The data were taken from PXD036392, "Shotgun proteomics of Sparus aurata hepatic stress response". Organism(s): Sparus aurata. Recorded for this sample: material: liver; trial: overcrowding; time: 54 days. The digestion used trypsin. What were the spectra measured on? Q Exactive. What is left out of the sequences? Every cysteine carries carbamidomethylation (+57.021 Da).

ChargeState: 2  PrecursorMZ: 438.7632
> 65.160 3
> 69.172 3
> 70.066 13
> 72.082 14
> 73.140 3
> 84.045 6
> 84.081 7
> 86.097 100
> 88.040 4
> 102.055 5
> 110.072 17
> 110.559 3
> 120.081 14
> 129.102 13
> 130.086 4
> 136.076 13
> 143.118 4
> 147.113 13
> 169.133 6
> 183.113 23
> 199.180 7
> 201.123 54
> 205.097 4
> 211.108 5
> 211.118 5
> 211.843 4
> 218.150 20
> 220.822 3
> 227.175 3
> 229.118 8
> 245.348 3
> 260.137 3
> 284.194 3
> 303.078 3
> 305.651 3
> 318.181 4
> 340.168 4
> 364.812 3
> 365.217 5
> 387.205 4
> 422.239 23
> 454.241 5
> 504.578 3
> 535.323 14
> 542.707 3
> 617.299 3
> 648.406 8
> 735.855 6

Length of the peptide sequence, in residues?
8 residues in total.

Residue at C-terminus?
Lysine, K.

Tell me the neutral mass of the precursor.
Multiplying (m/z − 1.00728) by 2 gives a neutral mass of 875.512 Da.

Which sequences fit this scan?
EVILGFAK [99%]

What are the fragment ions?
y1: 147.113
y2: 218.150
y3: 365.217
y4: 422.239
y5: 535.323
y6: 648.406
b2: 229.118
y1-H2O: 129.102
y1-NH3: 130.086
b2-H2O: 211.108
a1: 102.055
a2: 201.123
internal IL-CO: 199.180
internal GF: 205.097
internal IL: 227.175
internal ILG: 284.194
internal LGF: 318.181
imm(V): 72.082
imm(E-H2O): 84.045
imm(K-NH3): 84.081
imm(L/I): 86.097
imm(F): 120.081

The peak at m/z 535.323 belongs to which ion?
The ion y5 gives the peak at m/z 535.323; it corresponds to the last 5 residues (LGFAK), charge 1+.

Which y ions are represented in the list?
y1, y2, y3, y4, y5 and y6.